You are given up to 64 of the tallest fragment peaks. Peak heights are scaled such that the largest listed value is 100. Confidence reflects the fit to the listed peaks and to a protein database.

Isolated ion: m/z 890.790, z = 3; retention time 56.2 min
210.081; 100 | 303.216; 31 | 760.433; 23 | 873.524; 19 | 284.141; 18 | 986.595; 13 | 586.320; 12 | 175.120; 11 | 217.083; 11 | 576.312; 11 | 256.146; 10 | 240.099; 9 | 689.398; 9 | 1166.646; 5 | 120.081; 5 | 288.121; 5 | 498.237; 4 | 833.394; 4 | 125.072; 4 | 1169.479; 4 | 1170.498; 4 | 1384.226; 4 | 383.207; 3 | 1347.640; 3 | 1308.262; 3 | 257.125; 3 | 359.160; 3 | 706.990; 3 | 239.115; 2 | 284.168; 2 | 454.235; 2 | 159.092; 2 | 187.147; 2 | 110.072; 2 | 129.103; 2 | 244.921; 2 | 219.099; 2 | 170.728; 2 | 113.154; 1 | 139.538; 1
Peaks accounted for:
ion	m/z
y1	175.120
y2	303.216
y5	576.312
y6	689.398
y7	760.433
y8	873.524
y9	986.595
b2	284.141
b3	383.207
b4	498.237
b10-H2O	1169.479
a2	256.146
internal DT	217.083
internal QQ	257.125
imm W	159.092
What it could be:
#1 PWVDTNDEETIQQQILALSADKR - 90%
PTMs: none | Chemical formula: C115H184N32O41 | Bonds covered: 10 of 22 | Protein match: Synapse-associated protein 1 (SYAP1, Q96A49) | Position in protein: 126-148 | Protein's organism: Homo sapiens

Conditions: The sample was prepared from Homo sapiens. Note that fragmentation was by HCD.